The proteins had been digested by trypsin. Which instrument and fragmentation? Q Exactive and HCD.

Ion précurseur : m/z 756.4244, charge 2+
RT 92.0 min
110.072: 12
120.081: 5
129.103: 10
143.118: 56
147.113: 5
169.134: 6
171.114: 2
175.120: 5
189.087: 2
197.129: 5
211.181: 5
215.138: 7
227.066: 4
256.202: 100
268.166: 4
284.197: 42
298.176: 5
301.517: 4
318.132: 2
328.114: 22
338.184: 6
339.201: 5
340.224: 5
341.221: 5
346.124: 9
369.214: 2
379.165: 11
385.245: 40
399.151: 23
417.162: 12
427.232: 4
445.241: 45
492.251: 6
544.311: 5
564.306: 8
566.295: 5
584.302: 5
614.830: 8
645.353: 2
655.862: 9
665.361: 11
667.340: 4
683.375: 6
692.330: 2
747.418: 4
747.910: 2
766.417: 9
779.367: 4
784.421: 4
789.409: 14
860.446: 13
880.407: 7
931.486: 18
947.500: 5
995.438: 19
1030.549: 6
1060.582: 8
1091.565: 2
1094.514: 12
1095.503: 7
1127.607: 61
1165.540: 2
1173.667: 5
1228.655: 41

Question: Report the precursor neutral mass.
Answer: 1510.834 Da, i.e. (m/z − 1.00728) × 2.

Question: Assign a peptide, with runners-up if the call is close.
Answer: [Carbamidomethyl]-LITPVAAGSTVPSNK
Confidence: high

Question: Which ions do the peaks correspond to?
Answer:
y1-H2O 129.103
a1 143.118
y1 147.113
int(PV-CO) 169.134
b1 171.114
int(ST) 189.087
int(PV) 197.129
int(IT) 215.138
a2 256.202
int(PVA) 268.166
b2 284.197
int(TPV) 298.176
int(PVAA) 339.201
int(TPVA) 369.214
b3 385.245
y4-H2O 427.232
y4 445.241
y5 544.311
y12++ 564.306
y13++ 614.830
y6 645.353
p-H2O++ 747.418
p-NH3++ 747.910
y8 789.409
y9 860.446
y10 931.486
y11 1030.549
y12 1127.607
y13 1228.655

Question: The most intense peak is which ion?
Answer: The peak at m/z 256.202 comes from a2, that is, the first 2 residues (LI), charge 1+, minus CO.

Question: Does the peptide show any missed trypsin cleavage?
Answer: It has none.

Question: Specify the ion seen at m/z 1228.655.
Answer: You are looking at y13 at m/z 1228.655, which corresponds to the last 13 residues (TPVAAGSTVPSNK), charge 1+.

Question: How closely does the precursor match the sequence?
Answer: m/z (calc) = 756.4250; error = -0.8 ppm.